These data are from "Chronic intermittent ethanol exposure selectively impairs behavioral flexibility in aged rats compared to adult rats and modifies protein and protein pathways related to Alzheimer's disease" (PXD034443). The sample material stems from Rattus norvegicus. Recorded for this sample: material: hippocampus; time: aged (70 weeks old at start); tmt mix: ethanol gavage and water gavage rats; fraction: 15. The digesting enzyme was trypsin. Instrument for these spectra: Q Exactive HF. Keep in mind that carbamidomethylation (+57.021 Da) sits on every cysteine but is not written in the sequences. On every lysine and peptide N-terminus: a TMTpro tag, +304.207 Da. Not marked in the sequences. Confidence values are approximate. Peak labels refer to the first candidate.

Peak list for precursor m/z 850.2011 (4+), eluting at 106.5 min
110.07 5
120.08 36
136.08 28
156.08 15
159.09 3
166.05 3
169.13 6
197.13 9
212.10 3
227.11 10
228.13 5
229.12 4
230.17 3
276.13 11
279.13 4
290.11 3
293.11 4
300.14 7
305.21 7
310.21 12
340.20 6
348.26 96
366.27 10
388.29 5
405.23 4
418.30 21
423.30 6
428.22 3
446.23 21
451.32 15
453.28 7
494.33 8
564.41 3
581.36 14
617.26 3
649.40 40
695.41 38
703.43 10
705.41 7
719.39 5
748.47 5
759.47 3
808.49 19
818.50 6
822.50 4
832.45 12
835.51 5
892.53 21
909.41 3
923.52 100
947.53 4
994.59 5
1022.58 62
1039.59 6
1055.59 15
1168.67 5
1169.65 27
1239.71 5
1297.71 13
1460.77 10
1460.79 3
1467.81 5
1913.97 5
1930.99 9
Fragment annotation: 156.08 (y1 +H); 227.11 (y2 +A); 340.20 (y3 +L); 453.28 (y4 +L); 649.40 (y6 +PV); 748.47 (y7 +V); 835.51 (y8 +S); 892.53 (y9 +G); 1055.59 (y10 +Y); 1168.67 (y11 +L); 1239.71 (y12 +A); 1467.81 (y14 +PM); 418.30 (b1 +L); 581.36 (b2 +Y); 695.41 (b3 +N); 808.49 (b4 +L); 923.52 (b5 +D); 1022.58 (b6 +V); 1169.65 (b7 +F); 1297.71 (b8 +Q); 1460.77 (b9 +Y); 1930.99 (b13); 1913.97 (b13-NH3); 994.59 (a6); 169.13 (internal VP-CO); 197.13 (internal VP); 212.10 (internal NP); 228.13 (internal NL); 229.12 (internal LD); 276.13 (internal FQ); 293.11 (internal YE); 300.14 (internal PMA); 310.21 (internal PVL); 423.30 (internal PVLL); 494.33 (internal PVLLA); 110.07 (imm H); 120.08 (imm F); 136.08 (imm Y); 305.21 (intact tag)
Likeliest peptide: LYNLDVFQYELNNPMALYGSVPVLLAH (99%)
Modifications: only the fixed ones
Precursor mass error: +0.0 ppm
Explained intensity: 72%
Cleavage: one end was not made by the enzyme